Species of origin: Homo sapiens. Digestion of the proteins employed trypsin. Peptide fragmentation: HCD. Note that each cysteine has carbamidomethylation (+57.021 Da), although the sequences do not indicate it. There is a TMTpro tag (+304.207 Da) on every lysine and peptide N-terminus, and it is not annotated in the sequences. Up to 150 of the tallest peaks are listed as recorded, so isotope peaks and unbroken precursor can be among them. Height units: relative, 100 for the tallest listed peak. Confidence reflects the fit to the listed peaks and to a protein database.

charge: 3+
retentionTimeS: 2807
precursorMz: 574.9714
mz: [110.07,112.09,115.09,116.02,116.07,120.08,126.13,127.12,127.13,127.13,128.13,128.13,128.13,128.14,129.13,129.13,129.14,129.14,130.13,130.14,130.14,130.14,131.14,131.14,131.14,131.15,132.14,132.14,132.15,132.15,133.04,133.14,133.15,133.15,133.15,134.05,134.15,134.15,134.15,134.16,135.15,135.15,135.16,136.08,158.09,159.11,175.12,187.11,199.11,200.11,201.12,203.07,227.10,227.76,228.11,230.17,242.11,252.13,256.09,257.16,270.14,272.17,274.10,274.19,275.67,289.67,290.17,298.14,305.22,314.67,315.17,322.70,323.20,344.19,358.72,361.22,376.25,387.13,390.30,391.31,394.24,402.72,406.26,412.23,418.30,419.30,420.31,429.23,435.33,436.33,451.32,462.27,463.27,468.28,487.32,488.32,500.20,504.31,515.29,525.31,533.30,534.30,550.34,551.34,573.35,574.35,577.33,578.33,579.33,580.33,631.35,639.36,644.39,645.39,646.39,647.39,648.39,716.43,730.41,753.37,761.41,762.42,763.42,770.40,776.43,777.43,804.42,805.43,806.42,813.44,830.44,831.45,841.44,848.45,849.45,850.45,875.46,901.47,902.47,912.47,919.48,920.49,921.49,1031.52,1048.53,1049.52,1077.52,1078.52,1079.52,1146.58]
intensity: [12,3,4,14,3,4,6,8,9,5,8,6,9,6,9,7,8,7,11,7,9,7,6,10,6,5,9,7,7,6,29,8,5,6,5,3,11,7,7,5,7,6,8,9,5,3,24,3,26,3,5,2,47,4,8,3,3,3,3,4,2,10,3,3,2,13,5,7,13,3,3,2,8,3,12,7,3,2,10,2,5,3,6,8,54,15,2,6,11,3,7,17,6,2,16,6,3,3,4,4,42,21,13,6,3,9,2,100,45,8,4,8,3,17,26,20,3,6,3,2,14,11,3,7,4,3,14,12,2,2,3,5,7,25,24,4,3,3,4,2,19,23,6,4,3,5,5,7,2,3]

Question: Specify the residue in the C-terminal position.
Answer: Arginine, i.e. R.

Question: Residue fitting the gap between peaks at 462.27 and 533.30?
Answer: For a gap of 71.03, the match is alanine (A), with residue mass 71.04.

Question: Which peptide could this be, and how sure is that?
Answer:
- LCPEASDIATSVR: 99%

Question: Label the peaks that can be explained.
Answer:
mz,ion
175.12,y1
274.19,y2
361.22,y3
462.27,y4
533.30,y5
646.39,y6
761.41,y7
848.45,y8
919.48,y9
1048.53,y10
418.30,b1
578.33,b2
804.42,b4
875.46,b5
1077.52,b7
158.09,y1-NH3
257.16,y2-NH3
344.19,y3-NH3
515.29,y5-H2O
830.44,y8-H2O
901.47,y9-H2O
390.30,a1
550.34,a2
776.43,a4
1049.52,a7
159.11,SV-CO internal
187.11,SV internal
199.11,PE-CO internal
203.07,SD internal
227.10,PE internal
256.09,ASD-H2O internal
274.10,ASD internal
298.14,PEA internal
387.13,CPE internal
500.20,PEASD internal
112.09,imm R-NH3
133.04,imm C(cam)
305.22,tag ion
126.13,tag reporter
127.12,tag reporter
127.13,tag reporter
127.13,tag reporter
128.13,tag reporter
128.13,tag reporter
128.13,tag reporter
128.14,tag reporter
129.13,tag reporter
129.13,tag reporter
129.14,tag reporter
129.14,tag reporter
130.13,tag reporter
130.14,tag reporter
130.14,tag reporter
130.14,tag reporter
131.14,tag reporter
131.14,tag reporter
131.14,tag reporter
131.15,tag reporter
132.14,tag reporter
132.14,tag reporter
132.15,tag reporter
132.15,tag reporter
133.14,tag reporter
133.15,tag reporter
133.15,tag reporter
133.15,tag reporter
134.15,tag reporter
134.15,tag reporter
134.15,tag reporter
134.16,tag reporter
135.15,tag reporter
135.15,tag reporter
135.16,tag reporter
200.11,PE-CO internal M+1
228.11,PE internal M+1
391.31,a1 M+1
419.30,b1 M+1
420.31,b1 M+2
463.27,y4 M+1
534.30,y5 M+1
551.34,a2 M+1
579.33,b2 M+1
647.39,y6 M+1
648.39,y6 M+2
762.42,y7 M+1
763.42,y7 M+2
777.43,a4 M+1
805.43,b4 M+1
806.42,b4 M+2
849.45,y8 M+1
850.45,y8 M+2
1078.52,b7 M+1
1079.52,b7 M+2

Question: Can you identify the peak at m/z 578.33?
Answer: The signal at m/z 578.33 corresponds to b2, namely the first 2 residues (LC), charge 1+.